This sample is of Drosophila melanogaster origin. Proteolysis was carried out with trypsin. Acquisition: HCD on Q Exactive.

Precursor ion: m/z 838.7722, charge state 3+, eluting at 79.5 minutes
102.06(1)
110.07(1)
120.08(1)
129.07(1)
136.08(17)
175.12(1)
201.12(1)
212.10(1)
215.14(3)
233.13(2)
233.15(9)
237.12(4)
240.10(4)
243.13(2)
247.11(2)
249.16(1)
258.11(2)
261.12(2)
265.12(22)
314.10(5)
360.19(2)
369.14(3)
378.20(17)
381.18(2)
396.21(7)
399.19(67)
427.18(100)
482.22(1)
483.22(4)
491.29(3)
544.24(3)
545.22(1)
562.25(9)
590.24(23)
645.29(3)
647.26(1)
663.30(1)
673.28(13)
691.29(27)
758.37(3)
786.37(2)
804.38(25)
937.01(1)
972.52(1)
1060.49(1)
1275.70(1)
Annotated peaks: 240.10 is b2-H2O, 369.14 is b3-H2O, 258.11 is b2, 1275.70 is y11, 175.12 is y1, 102.06 is a1, 482.22 is b4-H2O, 937.01 is y16++, 972.52 is y17++
Shortlist:
  EQELAALNQELSSLNDKLTLER [tentative, 60%]
Precursor neutral mass: 2513.295 Da